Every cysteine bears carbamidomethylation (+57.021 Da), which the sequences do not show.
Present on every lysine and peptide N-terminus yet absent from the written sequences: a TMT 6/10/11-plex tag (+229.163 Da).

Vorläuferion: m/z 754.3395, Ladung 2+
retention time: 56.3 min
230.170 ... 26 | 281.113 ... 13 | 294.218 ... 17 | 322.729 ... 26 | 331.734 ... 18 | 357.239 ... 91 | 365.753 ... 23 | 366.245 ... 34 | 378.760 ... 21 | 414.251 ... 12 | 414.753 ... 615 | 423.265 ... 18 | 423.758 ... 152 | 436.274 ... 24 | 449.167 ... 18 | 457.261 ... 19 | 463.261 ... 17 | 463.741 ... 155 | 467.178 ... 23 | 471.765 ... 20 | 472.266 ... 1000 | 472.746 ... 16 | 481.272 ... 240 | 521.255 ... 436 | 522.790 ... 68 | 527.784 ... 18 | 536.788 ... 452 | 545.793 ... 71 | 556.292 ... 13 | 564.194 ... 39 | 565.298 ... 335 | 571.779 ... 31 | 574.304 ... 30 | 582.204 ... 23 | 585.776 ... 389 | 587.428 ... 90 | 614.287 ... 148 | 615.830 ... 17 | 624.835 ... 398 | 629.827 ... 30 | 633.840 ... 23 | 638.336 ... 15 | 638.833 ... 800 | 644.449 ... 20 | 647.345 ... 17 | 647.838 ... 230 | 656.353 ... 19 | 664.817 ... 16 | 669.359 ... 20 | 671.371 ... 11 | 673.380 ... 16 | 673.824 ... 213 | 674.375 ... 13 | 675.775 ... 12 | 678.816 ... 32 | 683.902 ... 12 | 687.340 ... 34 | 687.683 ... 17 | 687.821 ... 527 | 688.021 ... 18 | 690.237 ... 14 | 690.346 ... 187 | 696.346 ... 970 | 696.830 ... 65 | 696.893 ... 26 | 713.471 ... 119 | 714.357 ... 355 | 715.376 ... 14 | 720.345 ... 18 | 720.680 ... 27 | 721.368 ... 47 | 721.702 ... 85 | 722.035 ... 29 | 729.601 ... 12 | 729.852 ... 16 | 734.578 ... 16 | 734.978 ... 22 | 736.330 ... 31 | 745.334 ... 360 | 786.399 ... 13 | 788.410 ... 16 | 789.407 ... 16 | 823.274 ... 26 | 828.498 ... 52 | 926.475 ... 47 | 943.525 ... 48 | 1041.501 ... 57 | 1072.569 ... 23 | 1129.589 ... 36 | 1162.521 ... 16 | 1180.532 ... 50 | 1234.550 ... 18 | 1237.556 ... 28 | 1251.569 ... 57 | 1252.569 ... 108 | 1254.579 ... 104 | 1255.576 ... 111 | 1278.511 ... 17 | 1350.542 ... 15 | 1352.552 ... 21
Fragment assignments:
- y2 +FD, 281.11
- y4 +EG, 467.18
- y5 +D, 582.20
- b1 +K, 587.43
- b2 +G, 644.45
- b4 +S[Phospho]D, 926.48
- b4²⁺, 463.74
- b5 +D, 1041.50
- b5²⁺, 521.26
- b6²⁺ +E, 585.78
- b7²⁺ +G, 614.29
- b8²⁺ +F, 687.82
- y4-H2O, 449.17
- y5-H2O, 564.19
- y8-H3PO4, 823.27
- b3-H3PO4, 713.47
- b4-H3PO4, 828.50
- b4-H3PO4²⁺, 414.75
- b5-H3PO4, 943.53
- b5-H3PO4²⁺, 472.27
- b6-H3PO4, 1072.57
- b6-H3PO4²⁺, 536.79
- b7-H3PO4, 1129.59
- b7-H3PO4²⁺, 565.30
- b8-H3PO4²⁺, 638.83
- b8-H2O²⁺, 678.82
- prec-H2O²⁺, 745.33
- intact tag, 230.17
Top candidate: KGS[Phospho]DDEGFD, 0.99
Bonds covered: 7 of 8 | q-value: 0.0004 | Precursor neutral mass: 1506.664 Da | Order not shown by the fragments: S3-D4

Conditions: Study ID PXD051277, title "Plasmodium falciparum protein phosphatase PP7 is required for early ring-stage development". The material is from Plasmodium falciparum 3D7. Sample conditions: strain: 3D7 DiCre PP7-HA:loxP; material: schizonts (saponin-lysed parasite pellet); medium: RPMI 1640 with Albumax II in human erythrocytes; extract: SMOAC phosphopeptide enrichment, basic reversed-phase fractionation; tmt channels: vehicle (DMSO) vs rapamycin-induced PP7 disruption, 5 each; fraction: fraction 4. The sample was digested using trypsin. The instrument in this experiment was Orbitrap Eclipse; ions were fragmented by CID.